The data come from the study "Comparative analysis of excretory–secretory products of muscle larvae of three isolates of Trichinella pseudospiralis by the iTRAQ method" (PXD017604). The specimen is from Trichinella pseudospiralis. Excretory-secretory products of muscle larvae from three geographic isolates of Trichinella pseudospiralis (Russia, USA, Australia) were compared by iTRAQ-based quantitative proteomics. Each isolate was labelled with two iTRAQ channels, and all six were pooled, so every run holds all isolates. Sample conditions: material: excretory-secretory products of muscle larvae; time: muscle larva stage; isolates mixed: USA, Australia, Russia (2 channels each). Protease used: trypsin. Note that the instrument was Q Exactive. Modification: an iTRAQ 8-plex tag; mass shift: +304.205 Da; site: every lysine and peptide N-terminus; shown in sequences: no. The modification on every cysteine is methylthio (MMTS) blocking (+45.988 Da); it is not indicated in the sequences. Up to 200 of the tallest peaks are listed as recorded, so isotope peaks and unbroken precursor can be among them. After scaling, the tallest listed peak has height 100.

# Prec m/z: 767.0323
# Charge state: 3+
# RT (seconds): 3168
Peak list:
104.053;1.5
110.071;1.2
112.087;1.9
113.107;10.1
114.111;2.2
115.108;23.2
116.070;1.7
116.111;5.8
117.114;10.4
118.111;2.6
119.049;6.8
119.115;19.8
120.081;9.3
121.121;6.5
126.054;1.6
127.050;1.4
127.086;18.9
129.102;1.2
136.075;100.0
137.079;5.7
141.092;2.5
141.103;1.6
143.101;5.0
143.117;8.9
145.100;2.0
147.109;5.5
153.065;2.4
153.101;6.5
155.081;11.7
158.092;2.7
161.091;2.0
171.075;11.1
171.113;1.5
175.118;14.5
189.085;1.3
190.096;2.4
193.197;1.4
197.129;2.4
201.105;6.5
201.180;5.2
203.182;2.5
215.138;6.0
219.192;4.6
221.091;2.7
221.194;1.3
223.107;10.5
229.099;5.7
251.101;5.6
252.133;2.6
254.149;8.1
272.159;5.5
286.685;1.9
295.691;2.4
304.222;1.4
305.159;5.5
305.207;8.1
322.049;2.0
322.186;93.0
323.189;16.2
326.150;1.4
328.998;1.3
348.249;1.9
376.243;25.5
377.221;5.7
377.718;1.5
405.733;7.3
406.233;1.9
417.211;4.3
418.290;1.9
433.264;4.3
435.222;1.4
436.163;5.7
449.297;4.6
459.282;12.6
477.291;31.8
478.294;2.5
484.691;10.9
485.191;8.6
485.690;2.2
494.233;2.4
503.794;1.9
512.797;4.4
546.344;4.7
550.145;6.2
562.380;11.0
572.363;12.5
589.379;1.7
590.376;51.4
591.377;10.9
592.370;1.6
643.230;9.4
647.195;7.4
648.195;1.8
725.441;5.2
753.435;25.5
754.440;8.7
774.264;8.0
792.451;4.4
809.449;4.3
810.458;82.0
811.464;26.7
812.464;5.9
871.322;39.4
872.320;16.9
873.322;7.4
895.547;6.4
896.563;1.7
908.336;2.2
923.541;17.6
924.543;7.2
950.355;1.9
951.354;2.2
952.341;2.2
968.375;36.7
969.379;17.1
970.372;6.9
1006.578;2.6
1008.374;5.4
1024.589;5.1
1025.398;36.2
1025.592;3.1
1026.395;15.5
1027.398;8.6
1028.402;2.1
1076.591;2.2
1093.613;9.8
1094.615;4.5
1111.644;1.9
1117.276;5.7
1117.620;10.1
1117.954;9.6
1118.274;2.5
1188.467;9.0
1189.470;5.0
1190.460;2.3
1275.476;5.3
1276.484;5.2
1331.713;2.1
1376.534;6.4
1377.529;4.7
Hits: {"ATLYGITSYGPPMCGDFR": 0.99}
Modified residues: only the fixed ones
Theoretical neutral mass: 2298.0790 Da
Precursor error: -1.7 ppm
Share of listed intensity explained: 87%
From protein: Chymotrypsin-like elastase family member 1 (CELA1, A0A0V1J749)
Location: 243-260
Fragment annotation: Y immonium at 136.08, y2 at 322.19, b5 at 810.46, b3 at 590.38, y7 at 871.32, y8 at 968.38, y9 at 1025.40, b2 at 477.29, b5+i at 811.46, b1 at 376.24, b4 at 753.44, reporter at 115.11, reporter at 119.12, int GP-CO at 127.09, b6 at 923.54, y8+i at 969.38, y7+i at 872.32, y2+i at 323.19, y9+i at 1026.40, y1 at 175.12, b2-H2O at 459.28, b3-H2O at 572.36, int GP at 155.08, int TS-H2O at 171.08, a3 at 562.38, b3+i at 591.38, y8²⁺ at 484.69, int SY-CO at 223.11, reporter at 117.11, reporter at 113.11, b8-H2O at 1093.61, y5 at 643.23, y10 at 1188.47, int GI-CO at 143.12, b4+i at 754.44, y9+2i at 1027.40, y8²⁺+i at 485.19, int GIT-H2O at 254.15, y6 at 774.26, y7+2i at 873.32, int PPMCGD at 647.20, b6+i at 924.54, reporter at 121.12, int PM-CO at 201.11, y12 at 1376.53, a6 at 895.55, int PMCGD at 550.15, int TL at 215.14, b5+2i at 812.46, reporter at 116.11, Y immonium+i at 137.08, int PM at 229.10, y7²⁺ at 436.16, int SY at 251.10, y2-NH3 at 305.16, int GIT at 272.16, y9-NH3 at 1008.37, y11 at 1275.48, y11+i at 1276.48, a4 at 725.44, b7 at 1024.59, y10+i at 1189.47, y12+i at 1377.53, a2 at 449.30, b8-H2O+i at 1094.62, b5-H2O at 792.45, b7+i at 1025.59, y1-NH3 at 158.09, int YG at 221.09, int GPP at 252.13, reporter at 118.11, b7-H2O at 1006.58, b2+i at 478.29, int TL-H2O at 197.13, y4 at 494.23, reporter at 114.11, y8²⁺+2i at 485.69, y8-NH3 at 951.35, y9+3i at 1028.40, b10 at 1331.71, int TS-CO at 161.09, int CGD at 322.05, y8-H2O at 950.36, b8 at 1111.64, a1 at 348.25, R-NH3 immonium at 112.09, int PPMCGD+i at 648.20, M immonium at 104.05, int GI at 171.11, int TLYG at 435.22, int PPM at 326.15, int TS at 189.09